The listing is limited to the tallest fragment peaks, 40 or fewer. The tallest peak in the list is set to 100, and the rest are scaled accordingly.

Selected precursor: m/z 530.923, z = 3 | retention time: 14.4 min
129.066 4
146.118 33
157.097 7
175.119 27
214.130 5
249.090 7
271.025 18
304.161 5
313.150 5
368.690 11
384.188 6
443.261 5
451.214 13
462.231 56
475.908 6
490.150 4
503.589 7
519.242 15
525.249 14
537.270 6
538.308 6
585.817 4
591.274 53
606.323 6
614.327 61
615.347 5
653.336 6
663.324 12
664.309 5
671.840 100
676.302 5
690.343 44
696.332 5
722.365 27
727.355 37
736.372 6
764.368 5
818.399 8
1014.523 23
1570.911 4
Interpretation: M(ox)TDGRPVQVEGTER, very high
Chemical formula: C63H107N21O25S | Intensity explained: 68% | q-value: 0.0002 | Organism: Candidatus Thiodictyon | Measured neutral mass: 1589.747 Da | Order not shown by the fragments: P6-V7, G11-T12
Fragment matches:
y1	175.119
y2	304.161
y4	462.231
y5	591.274
y6	690.343
y7	818.399
y9	1014.523
y10^2	585.817
y11^2	614.327
y12^2	671.840
y13^2	722.365
b2	249.090
b8^2	451.214
y12-17^2	663.324
parent-17^3	525.249
internal GR	214.130

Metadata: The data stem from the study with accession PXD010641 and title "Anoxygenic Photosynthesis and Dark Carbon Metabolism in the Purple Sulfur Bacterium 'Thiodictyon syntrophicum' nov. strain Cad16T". The sample derives from Candidatus Thiodictyon syntrophicum str. Cad16. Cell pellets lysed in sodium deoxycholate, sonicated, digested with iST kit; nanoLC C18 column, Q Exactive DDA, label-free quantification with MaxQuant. Experimental condition: strain: Cad16T; genome: GCA_002813775.1; material: cells from in situ dialysis bag culture; medium: autotrophic Pfennig's medium II; setting: Lake Cadagno chemocline, in situ. The peptides result from digestion with trypsin. Peptides were fragmented with HCD and the spectra were recorded on Q Exactive.